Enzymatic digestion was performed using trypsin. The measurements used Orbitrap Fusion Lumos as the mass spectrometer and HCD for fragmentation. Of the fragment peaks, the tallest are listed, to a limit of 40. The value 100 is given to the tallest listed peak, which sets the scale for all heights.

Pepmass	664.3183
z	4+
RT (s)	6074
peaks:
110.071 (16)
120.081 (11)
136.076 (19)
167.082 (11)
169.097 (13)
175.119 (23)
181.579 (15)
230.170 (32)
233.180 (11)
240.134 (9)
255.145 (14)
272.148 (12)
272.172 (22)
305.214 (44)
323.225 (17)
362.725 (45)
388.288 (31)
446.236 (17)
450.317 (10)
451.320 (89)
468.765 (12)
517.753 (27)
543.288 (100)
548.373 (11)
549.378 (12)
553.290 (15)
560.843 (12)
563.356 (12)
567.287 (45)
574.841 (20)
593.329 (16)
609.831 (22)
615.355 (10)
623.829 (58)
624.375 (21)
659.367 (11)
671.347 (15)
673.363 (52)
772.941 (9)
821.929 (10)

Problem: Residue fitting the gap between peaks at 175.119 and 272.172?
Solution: With a residue mass of 97.053, proline (P) matches the gap of 97.053.

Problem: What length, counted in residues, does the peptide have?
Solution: Residues: 20.

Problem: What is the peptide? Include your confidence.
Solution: (+304.21)-RPPS(+79.97)PDVIVLS(+79.97)DNEQPSSPR
Reliability: 99%

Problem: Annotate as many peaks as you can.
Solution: 543.288 (y5), 623.829 (b8^2+), 673.363 (b9^2+), 362.725 (b4-H3PO4^2+), 567.287 (b7^2+), 305.214 (cleaved tag), 517.753 (b6^2+), 175.119 (y1), 272.172 (y2), 624.375 (b9-H3PO4^2+), 574.841 (b8-H3PO4^2+), 446.236 (y4), 671.347 (y6), 255.145 (y2-NH3), 272.148 (y5^2+), 468.765 (b6-H3PO4^2+), 821.929 (b12-H3PO4^2+)

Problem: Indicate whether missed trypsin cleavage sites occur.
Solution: It has none.

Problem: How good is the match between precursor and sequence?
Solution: The computed m/z is 664.3191; the error is therefore -1.3 ppm.

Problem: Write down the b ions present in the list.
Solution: b6, b7, b8 and b9.

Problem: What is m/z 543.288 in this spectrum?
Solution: The annotation at m/z 543.288 is y5, which stands for the last 5 residues (PSSPR), charge 1+.